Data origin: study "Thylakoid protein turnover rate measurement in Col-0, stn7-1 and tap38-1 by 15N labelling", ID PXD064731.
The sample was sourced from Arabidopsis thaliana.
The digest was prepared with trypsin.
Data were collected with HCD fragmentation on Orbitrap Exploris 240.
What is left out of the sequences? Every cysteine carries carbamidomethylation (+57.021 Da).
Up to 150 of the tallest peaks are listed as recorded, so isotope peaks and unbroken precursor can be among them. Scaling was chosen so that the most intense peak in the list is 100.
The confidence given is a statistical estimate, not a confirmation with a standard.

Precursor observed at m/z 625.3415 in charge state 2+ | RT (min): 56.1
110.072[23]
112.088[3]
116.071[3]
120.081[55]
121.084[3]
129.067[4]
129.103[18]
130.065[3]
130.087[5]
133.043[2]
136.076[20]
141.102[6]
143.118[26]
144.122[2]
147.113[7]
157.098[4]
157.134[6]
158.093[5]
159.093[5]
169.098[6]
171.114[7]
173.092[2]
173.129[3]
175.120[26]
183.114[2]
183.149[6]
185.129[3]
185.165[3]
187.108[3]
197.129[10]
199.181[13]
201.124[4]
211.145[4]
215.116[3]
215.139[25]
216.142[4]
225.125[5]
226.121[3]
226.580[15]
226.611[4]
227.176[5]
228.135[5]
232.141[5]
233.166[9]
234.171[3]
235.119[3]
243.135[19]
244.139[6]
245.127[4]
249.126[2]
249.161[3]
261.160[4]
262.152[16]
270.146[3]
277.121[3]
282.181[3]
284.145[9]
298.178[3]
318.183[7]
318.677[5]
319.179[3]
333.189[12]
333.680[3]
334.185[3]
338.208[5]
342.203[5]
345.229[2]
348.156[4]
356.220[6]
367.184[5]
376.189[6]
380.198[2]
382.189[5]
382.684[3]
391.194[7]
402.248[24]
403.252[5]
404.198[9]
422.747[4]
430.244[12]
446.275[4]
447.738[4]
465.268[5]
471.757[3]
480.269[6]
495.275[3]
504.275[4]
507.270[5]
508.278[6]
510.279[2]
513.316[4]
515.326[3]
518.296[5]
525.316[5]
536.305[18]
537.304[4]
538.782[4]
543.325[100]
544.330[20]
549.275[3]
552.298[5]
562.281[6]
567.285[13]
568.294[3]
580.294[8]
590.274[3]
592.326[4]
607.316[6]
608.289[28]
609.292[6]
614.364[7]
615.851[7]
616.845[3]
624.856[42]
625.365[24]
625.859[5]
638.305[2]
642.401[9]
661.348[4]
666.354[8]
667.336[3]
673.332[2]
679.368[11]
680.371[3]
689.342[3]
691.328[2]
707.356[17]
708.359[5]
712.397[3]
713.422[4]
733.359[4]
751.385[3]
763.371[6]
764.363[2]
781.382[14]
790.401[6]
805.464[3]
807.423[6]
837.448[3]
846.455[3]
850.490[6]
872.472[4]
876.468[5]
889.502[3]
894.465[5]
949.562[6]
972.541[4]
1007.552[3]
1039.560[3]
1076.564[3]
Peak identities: immonium R-17 = 112.088, y1-17 = 158.093, y1 = 175.120, a2 = 215.139, a2 iso1 = 216.142, b2-18 = 225.125, b2 = 243.135, y2-18 = 244.139, y2-17 = 245.127, y2 = 262.152, PLA internal = 282.181, y3 = 333.189, b3-18 = 338.208, b3 = 356.220, y7-18^2+ = 382.189, y7-17^2+ = 382.684, y7^2+ = 391.194, y4 = 446.275, y8^2+ = 447.738, y9-18^2+ = 495.275, y9^2+ = 504.275, y5-18 = 525.316, y5 = 543.325, y5 iso1 = 544.330, a5 = 580.294, b5-18 = 590.274, b5 = 608.289, b5 iso1 = 609.292, y6 = 642.401, a6 = 679.368, a6 iso1 = 680.371, b6-18 = 689.342, b6 = 707.356, b6 iso1 = 708.359, y7-18 = 763.371, y7-17 = 764.363, y7 = 781.382, y8 = 894.465, y9 = 1007.552
Interpretation: EIIIDVPLASR with an aluminium ion in place of three protons (+23.958 Da) (unlocalised) (0.90)
Precursor neutral mass: 1248.668 Da